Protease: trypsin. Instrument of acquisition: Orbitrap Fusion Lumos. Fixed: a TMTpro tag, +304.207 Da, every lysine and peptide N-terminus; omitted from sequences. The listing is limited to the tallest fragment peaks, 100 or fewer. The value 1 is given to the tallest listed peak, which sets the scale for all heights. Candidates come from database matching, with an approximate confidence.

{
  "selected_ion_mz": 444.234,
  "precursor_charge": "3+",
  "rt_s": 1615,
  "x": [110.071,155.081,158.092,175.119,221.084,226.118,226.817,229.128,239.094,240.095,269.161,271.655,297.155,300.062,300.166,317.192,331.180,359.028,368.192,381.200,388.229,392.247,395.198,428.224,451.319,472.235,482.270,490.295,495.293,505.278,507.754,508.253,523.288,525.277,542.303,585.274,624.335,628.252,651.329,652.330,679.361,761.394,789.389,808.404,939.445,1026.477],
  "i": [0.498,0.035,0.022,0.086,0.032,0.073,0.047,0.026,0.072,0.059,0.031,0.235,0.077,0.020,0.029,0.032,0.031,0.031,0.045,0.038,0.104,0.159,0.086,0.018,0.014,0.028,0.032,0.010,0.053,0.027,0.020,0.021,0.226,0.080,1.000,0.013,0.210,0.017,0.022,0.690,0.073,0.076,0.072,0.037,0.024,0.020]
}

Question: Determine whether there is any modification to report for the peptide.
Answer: No, none to report.

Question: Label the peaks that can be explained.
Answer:
175.119 y1 +R
317.192 y3 +AA
388.229 y4 +A
542.303 y6 +PG
271.655 y6++
679.361 y7 +H
808.404 y8 +E
939.445 y9 +M
392.247 b1 +S
523.288 b2 +M
652.330 b3 +E
789.389 b4 +H
395.198 b4++
472.235 b6++ +PG
507.754 b7++ +A
158.092 y1-NH3
229.128 y2-NH3
300.166 y3-NH3
428.224 y5-NH3
525.277 y6-NH3
505.278 b2-H2O
495.293 a2
624.335 a3
761.394 a4
155.081 internal-PG
226.118 internal-PGA
297.155 internal-PGAA
368.192 internal-PGAAA
110.071 imm H
508.253 b7++ isotope

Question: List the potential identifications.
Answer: SMEHPGAAAR
Chance of being right: 99%